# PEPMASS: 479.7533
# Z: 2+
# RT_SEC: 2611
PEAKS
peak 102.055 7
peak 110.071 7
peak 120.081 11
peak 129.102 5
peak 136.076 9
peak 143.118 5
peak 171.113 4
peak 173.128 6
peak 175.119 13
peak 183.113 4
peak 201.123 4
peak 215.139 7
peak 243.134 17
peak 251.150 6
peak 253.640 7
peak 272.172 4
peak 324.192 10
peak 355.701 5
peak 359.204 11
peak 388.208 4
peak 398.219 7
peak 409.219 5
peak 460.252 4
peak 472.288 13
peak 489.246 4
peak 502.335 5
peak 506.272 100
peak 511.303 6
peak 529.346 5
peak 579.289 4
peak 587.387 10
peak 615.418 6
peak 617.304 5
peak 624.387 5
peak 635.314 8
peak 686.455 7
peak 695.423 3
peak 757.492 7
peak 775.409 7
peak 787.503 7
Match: (pyro)-QVLEPSFR - 0.99
PTMs: cyclisation to pyroglutamate on the N-terminus; Formula: C44H67N11O13; Matched intensity: 55%; Backbone bonds with an ion: 4 of 7; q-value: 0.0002; Protein match: Elongation factor 1-gamma (EEF1G, P26641); Measured neutral mass: 957.492 Da
Annotated peaks:
m/z 102.055: E immonium
m/z 120.081: F immonium
m/z 175.119: y1
m/z 183.113: a2
m/z 215.139: int LE-CO
m/z 243.134: int LE
m/z 253.640: y4^2
m/z 324.192: b3
m/z 409.219: y3
m/z 489.246: y4-NH3
m/z 506.272: y4
m/z 617.304: y5-H2O
m/z 635.314: y5

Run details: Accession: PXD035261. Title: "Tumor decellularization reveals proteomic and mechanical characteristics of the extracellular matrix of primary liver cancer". The analysed material came from Homo sapiens. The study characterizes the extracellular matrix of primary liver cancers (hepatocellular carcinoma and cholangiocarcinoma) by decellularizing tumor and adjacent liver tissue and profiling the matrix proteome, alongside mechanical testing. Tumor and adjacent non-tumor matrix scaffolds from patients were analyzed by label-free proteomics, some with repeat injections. Protease used: trypsin. For these measurements the instrument was Orbitrap Fusion Lumos and fragmentation was done by HCD.